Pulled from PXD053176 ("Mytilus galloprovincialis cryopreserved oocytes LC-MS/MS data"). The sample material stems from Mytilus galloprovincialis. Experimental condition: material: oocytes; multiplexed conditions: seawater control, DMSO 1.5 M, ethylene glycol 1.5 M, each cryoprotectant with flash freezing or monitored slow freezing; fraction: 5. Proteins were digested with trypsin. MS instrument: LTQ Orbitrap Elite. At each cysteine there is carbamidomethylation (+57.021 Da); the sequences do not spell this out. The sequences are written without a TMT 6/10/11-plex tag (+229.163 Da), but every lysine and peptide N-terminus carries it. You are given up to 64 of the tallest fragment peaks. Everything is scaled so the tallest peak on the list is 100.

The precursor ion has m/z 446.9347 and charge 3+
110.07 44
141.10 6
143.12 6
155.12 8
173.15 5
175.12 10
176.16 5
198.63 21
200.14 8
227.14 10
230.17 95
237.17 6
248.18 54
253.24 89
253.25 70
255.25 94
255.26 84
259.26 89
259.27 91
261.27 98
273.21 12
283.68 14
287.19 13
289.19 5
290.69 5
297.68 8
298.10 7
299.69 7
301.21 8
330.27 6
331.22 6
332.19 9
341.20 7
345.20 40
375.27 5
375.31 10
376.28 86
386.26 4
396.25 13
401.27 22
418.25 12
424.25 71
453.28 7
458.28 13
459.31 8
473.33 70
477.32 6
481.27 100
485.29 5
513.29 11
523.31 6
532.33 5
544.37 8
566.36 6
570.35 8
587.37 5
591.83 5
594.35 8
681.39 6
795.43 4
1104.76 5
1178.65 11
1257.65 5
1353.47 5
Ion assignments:
376.28	y1 +K
473.33	y2 +P
237.17	y2^2
544.37	y3 +A
458.28	y7^2
287.19	b1 +G
424.25	b2 +H
481.27	b3 +G
594.35	b4 +L
297.68	b4^2
681.39	b5 +S
341.20	b5^2
795.43	b6 +N
332.19	b5-18^2
396.25	a2
453.28	a3
566.36	a4
110.07	imm H
230.17	tag ion
Putative IDs: {"GHGLSNAPK": 0.99}
PTMs: only the fixed ones; Calculated mass: 1337.7821 Da; Matched intensity: 36%; Backbone bonds with an ion: 8 of 8; Order not shown by the fragments: none